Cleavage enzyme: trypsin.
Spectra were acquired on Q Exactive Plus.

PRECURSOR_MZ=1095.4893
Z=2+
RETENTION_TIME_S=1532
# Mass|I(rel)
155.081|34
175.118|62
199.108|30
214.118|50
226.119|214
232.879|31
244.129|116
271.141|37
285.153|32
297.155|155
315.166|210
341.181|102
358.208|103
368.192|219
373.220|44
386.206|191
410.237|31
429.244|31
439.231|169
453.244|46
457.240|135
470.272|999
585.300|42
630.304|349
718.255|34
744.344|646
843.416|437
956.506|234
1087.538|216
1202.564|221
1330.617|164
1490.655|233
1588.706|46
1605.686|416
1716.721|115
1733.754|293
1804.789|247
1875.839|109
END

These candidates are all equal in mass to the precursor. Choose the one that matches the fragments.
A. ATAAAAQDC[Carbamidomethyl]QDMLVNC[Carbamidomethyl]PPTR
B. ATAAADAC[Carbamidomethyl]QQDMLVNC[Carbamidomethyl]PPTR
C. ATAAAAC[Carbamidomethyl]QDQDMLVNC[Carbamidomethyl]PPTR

Answer: A
Ion types: b and y; matched: 20 for A, 15 for B and 17 for C.

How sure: 99%
Peaks accounted for: 175.118 -> y1 | 373.220 -> y3 | 470.272 -> y4 | 630.304 -> y5 | 744.344 -> y6 | 843.416 -> y7 | 956.506 -> y8 | 1087.538 -> y9 | 1202.564 -> y10 | 1330.617 -> y11 | 1490.655 -> y12 | 1605.686 -> y13 | 1733.754 -> y14 | 1804.789 -> y15 | 1875.839 -> y16 | 244.129 -> b3 | 315.166 -> b4 | 386.206 -> b5 | 457.240 -> b6 | 585.300 -> b7 | 453.244 -> y4-NH3 | 1716.721 -> y14-NH3 | 155.081 -> b2-H2O | 226.119 -> b3-H2O | 297.155 -> b4-H2O | 368.192 -> b5-H2O | 439.231 -> b6-H2O | 358.208 -> a5 | 429.244 -> a6 | 199.108 -> internal PT | 214.118 -> internal VN | 271.141 -> internal AAQ